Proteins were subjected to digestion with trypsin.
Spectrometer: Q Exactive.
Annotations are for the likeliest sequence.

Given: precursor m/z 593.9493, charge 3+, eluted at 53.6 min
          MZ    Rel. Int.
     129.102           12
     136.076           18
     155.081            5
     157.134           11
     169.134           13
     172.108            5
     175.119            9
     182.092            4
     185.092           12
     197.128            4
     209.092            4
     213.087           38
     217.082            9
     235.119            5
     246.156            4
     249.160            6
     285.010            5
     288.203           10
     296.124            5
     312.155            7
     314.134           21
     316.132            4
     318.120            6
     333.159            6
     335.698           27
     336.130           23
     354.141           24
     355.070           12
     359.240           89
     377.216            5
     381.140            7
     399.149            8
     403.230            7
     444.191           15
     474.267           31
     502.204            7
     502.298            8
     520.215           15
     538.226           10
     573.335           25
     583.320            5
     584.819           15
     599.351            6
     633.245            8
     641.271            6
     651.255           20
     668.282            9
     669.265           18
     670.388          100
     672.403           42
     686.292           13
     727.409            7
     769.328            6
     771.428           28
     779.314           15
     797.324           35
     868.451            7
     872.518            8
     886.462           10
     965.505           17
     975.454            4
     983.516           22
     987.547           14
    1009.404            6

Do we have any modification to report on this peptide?
Nope.

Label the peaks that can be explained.
internal PV-CO: 169.134
internal PS: 185.092
internal PV: 197.128
internal PD: 213.087
b2: 217.082
internal HP: 235.119
y2: 246.156
internal PDT-H2O: 296.124
internal PVD: 312.155
internal PDT: 314.134
internal PSM: 316.132
y6++: 335.698
b3-H2O: 336.130
b3: 354.141
y3: 359.240
y7-H2O++: 377.216
internal PSMQ: 444.191
y4: 474.267
b5-H2O: 520.215
b5: 538.226
y5: 573.335
a6: 641.271
b6-H2O: 651.255
b6: 669.265
y6: 670.388
a7: 769.328
y7: 771.428
b7-H2O: 779.314
b7: 797.324
y8-H2O: 868.451
y8: 886.462
y9-H2O: 965.505
y9: 983.516
b9: 1009.404

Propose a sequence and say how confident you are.
ESHPSMQPDTPVDLRA
Posterior probability: 0.99
Runners-up: none in contention
Likely also present: QADTVGLVVER (2+), giving y1 175.119, y3 403.230, y4 502.298, y6 672.403, y8 872.518, y9 987.547